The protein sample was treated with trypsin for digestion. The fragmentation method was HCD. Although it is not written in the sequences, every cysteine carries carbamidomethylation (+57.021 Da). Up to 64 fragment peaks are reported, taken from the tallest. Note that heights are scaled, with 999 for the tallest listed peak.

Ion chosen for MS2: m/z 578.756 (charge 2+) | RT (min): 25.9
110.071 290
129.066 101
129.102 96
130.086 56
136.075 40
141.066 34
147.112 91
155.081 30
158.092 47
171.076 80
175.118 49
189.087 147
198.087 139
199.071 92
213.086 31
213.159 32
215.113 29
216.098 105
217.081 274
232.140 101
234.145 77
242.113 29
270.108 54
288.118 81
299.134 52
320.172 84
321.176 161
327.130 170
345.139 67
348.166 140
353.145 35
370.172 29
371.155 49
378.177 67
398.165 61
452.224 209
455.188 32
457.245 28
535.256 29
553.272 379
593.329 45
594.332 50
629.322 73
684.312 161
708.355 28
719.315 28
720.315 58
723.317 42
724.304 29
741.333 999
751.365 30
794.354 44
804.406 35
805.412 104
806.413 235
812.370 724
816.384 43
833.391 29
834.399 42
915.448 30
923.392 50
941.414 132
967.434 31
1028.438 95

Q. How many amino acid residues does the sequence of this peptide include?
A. Length: 12 residues.

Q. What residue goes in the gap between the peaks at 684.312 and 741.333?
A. For a gap of 57.021, the match is glycine (G), with residue mass 57.021.

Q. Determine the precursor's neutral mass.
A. With 1.00728 as the proton mass, (m/z − 1.00728) × 2 = 1155.497 Da.

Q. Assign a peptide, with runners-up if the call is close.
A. GASQ[Deamidated]AGMTGYGR [0.99]

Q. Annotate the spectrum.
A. b2 at 129.066, Imm-Y at 136.075, y1-NH3 at 158.092, y1 at 175.118, int. SQ[Deamidated]-CO at 189.087, b3-H2O at 198.087, int. SQ[Deamidated]-H2O at 199.071, y2-NH3 at 215.113, b3 at 216.098, int. SQ[Deamidated] at 217.081, y2 at 232.140, int. ASQ[Deamidated]-H2O at 270.108, int. ASQ[Deamidated] at 288.118, b4-H2O at 327.130, b4 at 345.139, y3-NH3 at 378.177, b5-H2O at 398.165, y4 at 452.224, b6-H2O at 455.188, y5-H2O at 535.256, y5 at 553.272, y6 at 684.312, y7-H2O at 723.317, y7-NH3 at 724.304, y7 at 741.333, y8-H2O at 794.354, y8 at 812.370, y9 at 941.414, y10 at 1028.438

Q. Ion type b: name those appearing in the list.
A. b2, b3 and b4.

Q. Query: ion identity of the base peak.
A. m/z 741.333 represents y7, namely the last 7 residues (GMTGYGR), charge 1+.

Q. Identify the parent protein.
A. Transgelin (TAGLN, Q01995), residues 184 to 195.